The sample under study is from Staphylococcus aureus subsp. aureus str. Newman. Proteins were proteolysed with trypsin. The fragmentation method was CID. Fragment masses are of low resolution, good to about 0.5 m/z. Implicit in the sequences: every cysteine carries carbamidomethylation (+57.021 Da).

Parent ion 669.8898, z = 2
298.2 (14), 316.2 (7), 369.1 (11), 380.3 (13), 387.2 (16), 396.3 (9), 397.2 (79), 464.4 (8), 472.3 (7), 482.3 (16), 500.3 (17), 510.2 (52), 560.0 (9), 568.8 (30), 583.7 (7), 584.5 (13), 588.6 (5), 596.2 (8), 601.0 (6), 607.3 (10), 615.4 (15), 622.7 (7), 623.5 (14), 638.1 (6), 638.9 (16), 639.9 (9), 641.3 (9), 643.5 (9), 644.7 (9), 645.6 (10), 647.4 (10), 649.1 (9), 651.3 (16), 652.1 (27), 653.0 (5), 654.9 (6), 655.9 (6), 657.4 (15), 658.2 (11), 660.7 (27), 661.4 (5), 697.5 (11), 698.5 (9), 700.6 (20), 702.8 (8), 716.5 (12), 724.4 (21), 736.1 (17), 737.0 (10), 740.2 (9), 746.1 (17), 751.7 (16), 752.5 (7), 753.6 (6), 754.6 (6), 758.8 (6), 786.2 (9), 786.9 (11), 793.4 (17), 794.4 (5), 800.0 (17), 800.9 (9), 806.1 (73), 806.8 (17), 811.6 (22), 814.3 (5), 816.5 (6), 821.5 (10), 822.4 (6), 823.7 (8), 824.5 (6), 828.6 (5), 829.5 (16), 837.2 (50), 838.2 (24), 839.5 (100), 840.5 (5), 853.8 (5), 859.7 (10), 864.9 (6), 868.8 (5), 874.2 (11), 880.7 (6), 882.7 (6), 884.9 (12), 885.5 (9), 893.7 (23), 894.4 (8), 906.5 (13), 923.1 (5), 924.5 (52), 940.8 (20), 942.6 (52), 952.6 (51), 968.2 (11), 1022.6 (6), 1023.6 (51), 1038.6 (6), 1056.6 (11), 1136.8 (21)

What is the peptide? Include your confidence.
{"TTIAIDTILNQK[+8.0142]": "99%"}

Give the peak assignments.
298.2  b3-H2O
316.2  b3
369.1  b4-H2O
387.2  b4
397.2  y3
472.3  a5
482.3  b5-H2O
500.3  b5
510.2  y4
568.8  y10++
615.4  b6
623.5  y5
716.5  b7
724.4  y6
821.5  y7-H2O
829.5  b8
839.5  y7
840.5  y7 isotope
924.5  b9-H2O
942.6  b9
952.6  y8
1023.6  y9
1038.6  b10-H2O
1056.6  b10
1136.8  y10

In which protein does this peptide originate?
ATP synthase subunit alpha (atpA, A6QIU9), residues 176 to 187.

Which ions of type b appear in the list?
b3, b4, b5, b6, b7, b8, b9 and b10.

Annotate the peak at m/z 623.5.
The identity of the m/z 623.5 peak is y5: the last 5 residues (ILNQK), charge 1+.

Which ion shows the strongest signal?
The identity of the m/z 839.5 peak is y7: the last 7 residues (DTILNQK), charge 1+.